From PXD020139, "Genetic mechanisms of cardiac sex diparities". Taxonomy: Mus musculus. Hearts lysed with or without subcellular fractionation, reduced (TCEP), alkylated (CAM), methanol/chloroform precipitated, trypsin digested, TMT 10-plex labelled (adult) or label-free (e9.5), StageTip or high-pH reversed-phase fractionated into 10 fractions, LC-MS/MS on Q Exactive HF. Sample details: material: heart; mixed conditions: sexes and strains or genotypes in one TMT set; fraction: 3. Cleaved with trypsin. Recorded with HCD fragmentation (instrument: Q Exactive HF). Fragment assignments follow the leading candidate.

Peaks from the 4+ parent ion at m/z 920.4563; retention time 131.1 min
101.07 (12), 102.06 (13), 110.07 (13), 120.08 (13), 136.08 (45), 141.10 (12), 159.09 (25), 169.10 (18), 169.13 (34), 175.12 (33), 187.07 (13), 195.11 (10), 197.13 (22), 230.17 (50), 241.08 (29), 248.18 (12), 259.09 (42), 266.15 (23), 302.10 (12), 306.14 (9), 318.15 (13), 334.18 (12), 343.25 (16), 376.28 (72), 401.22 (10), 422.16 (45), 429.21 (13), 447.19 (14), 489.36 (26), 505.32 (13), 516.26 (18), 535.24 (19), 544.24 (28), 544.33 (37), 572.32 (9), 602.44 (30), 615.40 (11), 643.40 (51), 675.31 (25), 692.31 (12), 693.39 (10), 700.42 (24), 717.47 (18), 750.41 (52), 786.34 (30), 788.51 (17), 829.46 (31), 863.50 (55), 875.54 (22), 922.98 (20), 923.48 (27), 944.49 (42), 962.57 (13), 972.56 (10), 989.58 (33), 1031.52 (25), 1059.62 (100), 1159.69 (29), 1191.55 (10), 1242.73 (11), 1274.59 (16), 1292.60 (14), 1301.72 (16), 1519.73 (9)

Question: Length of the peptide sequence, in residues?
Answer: The peptide has 31 residues.

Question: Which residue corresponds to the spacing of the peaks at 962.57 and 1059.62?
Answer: A residue mass of 97.05, that of proline (P), matches the observed gap of 97.05.

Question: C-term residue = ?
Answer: Arginine [R].

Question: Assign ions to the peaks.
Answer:
175.12: y1 +R
693.39: y5
750.41: y6 +G
863.50: y7 +L
962.57: y8 +V
1059.62: y9 +P
1301.72: y12 +GGQ
922.98: y17 2+
343.25: b1 +[TMT6plex]-I
544.33: b3 +SN
643.40: b4 +V
700.42: b5 +G
829.46: b6 +E
944.49: b7 +D
1031.52: b8 +S
1191.55: b9 +C[Carbamidomethyl]
1292.60: b10 +T
1519.73: b12 +VQ
1274.59: b10-H2O
615.40: a4
141.10: internal PA-CO
169.10: internal PA
169.13: internal PV-CO
187.07: internal GE
195.11: internal PP
197.13: internal PV
266.15: internal PPA
302.10: internal GED
334.18: internal LGY
429.21: internal PPAY
447.19: internal PAYD
544.24: internal PPAYD
101.07: imm. Q
102.06: imm. E
136.08: imm. Y
159.09: imm. W
230.17: intact tag
923.48: y17 2+ isotope

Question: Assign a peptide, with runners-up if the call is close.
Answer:
1. [TMT6plex]-ISNVGEDSC[Carbamidomethyl]TVQWEPPAYDGGQPVLGYILER - 99%

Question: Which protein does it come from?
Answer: Myosin-binding protein C, cardiac-type (Mybpc3, O70468), residues 776 to 806.

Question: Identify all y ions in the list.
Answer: y1, y5, y6, y7, y8, y9, y12 and y17.